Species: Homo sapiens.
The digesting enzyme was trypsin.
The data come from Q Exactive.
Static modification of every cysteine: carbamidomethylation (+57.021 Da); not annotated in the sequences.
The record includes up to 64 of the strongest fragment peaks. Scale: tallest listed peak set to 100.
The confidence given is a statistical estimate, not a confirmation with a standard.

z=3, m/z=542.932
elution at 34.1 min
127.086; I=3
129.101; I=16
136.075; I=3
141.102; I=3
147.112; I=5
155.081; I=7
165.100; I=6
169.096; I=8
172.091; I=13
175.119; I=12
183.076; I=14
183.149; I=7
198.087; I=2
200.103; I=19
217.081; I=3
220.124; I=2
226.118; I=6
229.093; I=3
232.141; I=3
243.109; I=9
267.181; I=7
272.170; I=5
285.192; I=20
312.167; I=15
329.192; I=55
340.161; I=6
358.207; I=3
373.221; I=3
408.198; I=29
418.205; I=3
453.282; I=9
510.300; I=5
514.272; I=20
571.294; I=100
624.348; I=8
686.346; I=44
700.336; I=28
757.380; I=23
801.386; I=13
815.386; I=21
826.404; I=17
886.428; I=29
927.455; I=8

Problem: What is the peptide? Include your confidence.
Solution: KGVPAGNSDTEGGQPGR
Probability correct: 99%
Also possible: n/a

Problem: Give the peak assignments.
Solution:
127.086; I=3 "internal-PG-CO"
129.101; I=16 "n/a"
136.075; I=3 "n/a"
141.102; I=3 "n/a"
147.112; I=5 "n/a"
155.081; I=7 "internal-PG"
165.100; I=6 "y3^2"
169.096; I=8 "b2-NH3"
172.091; I=13 "n/a"
175.119; I=12 "y1"
183.076; I=14 "n/a"
183.149; I=7 "n/a"
198.087; I=2 "n/a"
200.103; I=19 "n/a"
217.081; I=3 "internal-DT"
220.124; I=2 "n/a"
226.118; I=6 "internal-QP"
229.093; I=3 "n/a"
232.141; I=3 "y2"
243.109; I=9 "internal-AGN"
267.181; I=7 "b3-H2O"
272.170; I=5 "n/a"
285.192; I=20 "b3"
312.167; I=15 "y3-NH3"
329.192; I=55 "y3"
340.161; I=6 "internal-PAGN"
358.207; I=3 "n/a"
373.221; I=3 "n/a"
408.198; I=29 "n/a"
418.205; I=3 "n/a"
453.282; I=9 "b5"
510.300; I=5 "b6"
514.272; I=20 "y5"
571.294; I=100 "y6"
624.348; I=8 "b7"
686.346; I=44 "n/a"
700.336; I=28 "y7"
757.380; I=23 "n/a"
801.386; I=13 "y8"
815.386; I=21 "n/a"
826.404; I=17 "b9"
886.428; I=29 "n/a"
927.455; I=8 "b10"

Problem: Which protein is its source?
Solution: Apoptotic chromatin condensation inducer in the nucleus (ACIN1, Q9UKV3), residues 831 to 847.

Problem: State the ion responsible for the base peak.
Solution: Peak m/z 571.294 -> y6: the last 6 residues (GGQPGR), charge 1+.

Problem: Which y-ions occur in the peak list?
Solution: y1, y2, y3, y5, y6, y7 and y8.

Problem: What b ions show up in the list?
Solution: b3, b5, b6, b7, b9 and b10.